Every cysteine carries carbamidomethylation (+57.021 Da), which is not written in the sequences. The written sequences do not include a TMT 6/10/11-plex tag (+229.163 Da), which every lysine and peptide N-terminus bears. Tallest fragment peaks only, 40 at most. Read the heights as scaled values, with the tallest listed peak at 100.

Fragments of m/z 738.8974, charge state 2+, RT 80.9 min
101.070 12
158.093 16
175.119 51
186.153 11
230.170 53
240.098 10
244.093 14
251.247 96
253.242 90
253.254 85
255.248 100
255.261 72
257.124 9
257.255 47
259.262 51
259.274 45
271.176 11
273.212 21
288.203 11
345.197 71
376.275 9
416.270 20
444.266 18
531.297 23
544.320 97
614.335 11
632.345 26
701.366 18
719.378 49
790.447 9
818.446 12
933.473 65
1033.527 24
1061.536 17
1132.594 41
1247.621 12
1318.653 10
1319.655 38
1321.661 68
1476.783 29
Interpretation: DVSTSVDQQIR
Probability: 0.99
Next best: nothing close
Modifications: only the fixed ones; Formula: C58[13C]4H106N17[15N]O23; Error: +1.3 ppm; Bonds covered: 10 of 10; Stretches of unproven order: none
Ion assignments:
| m/z | ion |
|---|---|
| 101.070 | Imm-Q |
| 158.093 | y1-17 |
| 175.119 | y1 |
| 230.170 | tag ion |
| 271.176 | y2-17 |
| 288.203 | y2 |
| 345.197 | b1 |
| 416.270 | a2 |
| 444.266 | b2 |
| 531.297 | b3 |
| 544.320 | y4 |
| 614.335 | b4-18 |
| 632.345 | b4 |
| 701.366 | b5-18 |
| 719.378 | b5 |
| 790.447 | a6 |
| 818.446 | b6 |
| 933.473 | b7 |
| 1033.527 | y9 |
| 1061.536 | b8 |
| 1132.594 | y10 |
| 1476.783 | precursor |

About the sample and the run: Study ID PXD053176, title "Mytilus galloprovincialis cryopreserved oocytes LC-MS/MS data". The material is from Mytilus galloprovincialis. Conditions of this sample: material: oocytes; multiplexed conditions: seawater control, DMSO 1.5 M, ethylene glycol 1.5 M, each cryoprotectant with flash freezing or monitored slow freezing; fraction: 2. Proteins were digested with trypsin. The mass spectrometer used for acquisition was LTQ Orbitrap Elite.